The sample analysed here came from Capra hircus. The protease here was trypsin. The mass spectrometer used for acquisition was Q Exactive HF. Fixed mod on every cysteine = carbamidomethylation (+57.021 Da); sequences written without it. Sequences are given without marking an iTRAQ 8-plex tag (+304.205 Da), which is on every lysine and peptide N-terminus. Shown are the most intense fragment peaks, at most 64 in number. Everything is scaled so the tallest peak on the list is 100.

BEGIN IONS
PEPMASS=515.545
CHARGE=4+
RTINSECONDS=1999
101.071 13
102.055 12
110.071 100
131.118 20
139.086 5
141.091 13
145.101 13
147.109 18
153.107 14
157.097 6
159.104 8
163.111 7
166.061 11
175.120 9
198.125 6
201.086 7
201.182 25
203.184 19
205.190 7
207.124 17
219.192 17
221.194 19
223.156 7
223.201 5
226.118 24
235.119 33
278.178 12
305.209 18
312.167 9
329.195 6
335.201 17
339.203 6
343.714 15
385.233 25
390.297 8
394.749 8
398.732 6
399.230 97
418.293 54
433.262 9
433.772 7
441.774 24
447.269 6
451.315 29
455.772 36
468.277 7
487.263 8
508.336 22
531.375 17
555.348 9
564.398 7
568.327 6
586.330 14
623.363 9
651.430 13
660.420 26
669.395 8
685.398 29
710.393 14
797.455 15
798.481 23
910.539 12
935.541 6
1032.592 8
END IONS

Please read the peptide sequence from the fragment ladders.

The precursor ion (m/z 515.545, charge 4+) has a neutral mass of 2058.151 Da.

y ions, from the C-terminus, starting at water plus a proton (19.018):
y1 451.315: +432.297 = K(+304.21)
y2 508.336: +57.021 = G
y3 623.363: +115.027 = D
y4 710.393: +87.030 = S
Difference between MH+ and the last y ion: 1348.77 = a gap, not read here

Start at 1.007 (a proton) and follow the b series from the N-terminus:
b1 418.293: +417.286 = L/I with the terminal +304.21
b2 555.348: +137.055 = H
b3 669.395: +114.047 = N
b4 797.455: +128.060 = Q
b5 910.539: +113.084 = L/I

From b 910.539, y 710.393 and the neutral mass: 439.23 = a gap, not read here

What the steps support is LHNQL(439.23 Da)SDGK; they leave the rest open. Leu and Ile weigh the same, so both are written L.

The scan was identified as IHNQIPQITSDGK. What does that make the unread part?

Gap 439.23 -> PQIT (439.243)
Calculated mass 2058.168 Da; observed 2058.151 Da.

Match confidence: 0.99
What each peak is: 451.315 [y1]; 508.336 [y2]; 623.363 [y3]; 710.393 [y4]; 418.293 [b1]; 555.348 [b2]; 278.178 [b2^2]; 669.395 [b3]; 335.201 [b3^2]; 797.455 [b4]; 399.230 [b4^2]; 910.539 [b5]; 455.772 [b5^2]; 568.327 [b7^2]; 390.297 [a1]; 198.125 [internal-PQ-CO]; 226.118 [internal-PQ]; 339.203 [internal-QIP]; 101.071 [imm(Q)]; 110.071 [imm(H)]; 305.209 [tag ion]